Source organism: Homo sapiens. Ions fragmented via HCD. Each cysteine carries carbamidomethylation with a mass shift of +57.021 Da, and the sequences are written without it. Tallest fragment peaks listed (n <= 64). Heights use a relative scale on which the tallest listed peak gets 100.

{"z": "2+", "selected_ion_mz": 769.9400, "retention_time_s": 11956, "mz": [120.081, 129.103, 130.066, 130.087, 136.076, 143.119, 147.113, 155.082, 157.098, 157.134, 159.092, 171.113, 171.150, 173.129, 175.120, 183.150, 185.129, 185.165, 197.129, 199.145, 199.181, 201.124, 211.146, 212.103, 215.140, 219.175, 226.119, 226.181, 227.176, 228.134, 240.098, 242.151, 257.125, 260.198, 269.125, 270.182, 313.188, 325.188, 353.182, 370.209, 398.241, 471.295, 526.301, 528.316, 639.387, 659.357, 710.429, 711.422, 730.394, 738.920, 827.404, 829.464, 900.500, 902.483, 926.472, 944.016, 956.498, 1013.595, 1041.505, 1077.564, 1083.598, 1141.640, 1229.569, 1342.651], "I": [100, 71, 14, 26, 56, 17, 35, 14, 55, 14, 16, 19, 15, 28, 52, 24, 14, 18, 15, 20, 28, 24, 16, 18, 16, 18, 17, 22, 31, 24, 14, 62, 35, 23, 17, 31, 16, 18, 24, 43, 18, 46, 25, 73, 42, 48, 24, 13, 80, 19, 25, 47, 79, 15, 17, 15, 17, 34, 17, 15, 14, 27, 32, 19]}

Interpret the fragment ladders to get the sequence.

Precursor neutral mass is 1537.865 Da (m/z 769.9400, charge state 2+).

We read the y series from the C-terminus, starting from water plus a proton (19.018):
y1 147.113: +128.095 = K
y2 260.198: +113.085 = L/I
y4 471.295: +211.097 = a gap consistent with N + P
y5 528.316: +57.021 = G
y6 659.357: +131.041 = M
y7 730.394: +71.037 = A
y8 829.464: +99.070 = V
y9 900.500: +71.036 = A
y11 1141.640: +241.140 = a gap consistent with L/I + Q
Step from the final y ion to the whole peptide (MH+): 397.23 = unidentified residues

From the N-terminus, the b series, with one proton (1.007) as its origin:
b ion 157.098: +156.091 = a gap consistent with R, or G + V
b ion 270.182: +113.084 = L/I
b ion 398.241: +128.059 = Q
b ion 526.301: +128.060 = Q
b ion 639.387: +113.086 = L/I
b ion 710.429: +71.042 = A

Result: [156.091]LQQLAVAMG[211.097]LK, incomplete where a mass is shown. L = Leu or Ile.

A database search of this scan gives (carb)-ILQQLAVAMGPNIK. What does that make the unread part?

- (carb)-I: calculated 156.090, observed 156.091
- PN: calculated 211.096, observed 211.097
Whole peptide: calculated 1537.865 Da, measured 1537.865.

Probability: 99%
Annotation: 129.10: a1; 130.09: y1-NH3; 143.12: internal AV-CO; 147.11: y1; 155.08: internal GP; 157.10: b1; 157.13: internal LA-CO; 171.11: internal AV; 185.13: internal LA; 212.10: internal PN; 228.13: internal NI; 242.15: internal LQ; 257.13: internal QQ; 260.20: y2; 269.13: internal GPN; 270.18: b2; 313.19: internal QLA; 325.19: internal PNI; 370.21: internal LQQ; 398.24: b3; 471.30: y4; 526.30: b4; 528.32: y5; 639.39: b5; 659.36: y6; 710.43: b6; 730.39: y7; 829.46: y8; 900.50: y9; 1141.64: y11